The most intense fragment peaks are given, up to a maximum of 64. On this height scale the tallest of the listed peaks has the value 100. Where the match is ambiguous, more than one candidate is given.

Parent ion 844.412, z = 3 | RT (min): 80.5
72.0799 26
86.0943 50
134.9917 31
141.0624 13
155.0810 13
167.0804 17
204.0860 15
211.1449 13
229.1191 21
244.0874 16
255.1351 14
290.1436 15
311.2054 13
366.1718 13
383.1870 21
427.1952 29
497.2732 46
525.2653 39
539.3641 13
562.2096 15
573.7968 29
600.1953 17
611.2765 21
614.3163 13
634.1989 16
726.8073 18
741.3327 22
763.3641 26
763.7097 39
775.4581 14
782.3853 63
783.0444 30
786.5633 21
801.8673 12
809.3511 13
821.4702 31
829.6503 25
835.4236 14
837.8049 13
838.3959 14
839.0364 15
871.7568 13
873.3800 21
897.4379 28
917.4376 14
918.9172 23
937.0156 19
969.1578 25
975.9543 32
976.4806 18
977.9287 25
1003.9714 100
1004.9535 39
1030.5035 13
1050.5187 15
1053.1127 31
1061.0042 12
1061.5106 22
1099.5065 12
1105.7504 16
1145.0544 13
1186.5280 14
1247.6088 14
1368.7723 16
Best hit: GEGPAIGIDLGTTYSCVGVWQHDR [good]
Modified residues: none; Theoretical neutral mass: 2530.1911 Da; Explained intensity: 32%; Backbone bonds with an ion: 8 of 23; Observed mass: 2530.214 Da; Stretches of unproven order: G1-E2, G3-I6, G7-I8, D9-Y14, C16-V17, G18-V19, W20-H22, D23-R24
Fragment assignments:
290.1436: y(2) +DR
741.3327: y(5) +WQH
897.4379: y(7) +GV
1099.5065: y(9) +CV
1186.5280: y(10) +S
918.9172: y(16)^2
1003.9714: y(18)^2 +GI
782.3853: y(22)^3
525.2653: b(6)
497.2732: a(6)
838.3959: prec-18^3
72.0799: imm. V
86.0943: imm. L/I

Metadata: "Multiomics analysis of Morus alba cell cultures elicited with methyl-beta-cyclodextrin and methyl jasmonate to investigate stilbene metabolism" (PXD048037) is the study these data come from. This one is from Morus alba. Conditions of this sample: material: suspension culture cells; extract: total protein, phenol extraction, tryptic digest; treatment: control (unelicited); time: 72 h. Proteolytic enzyme: trypsin. For these measurements the instrument was 6550 iFunnel Q-TOF LC/MS and fragmentation was done by CID.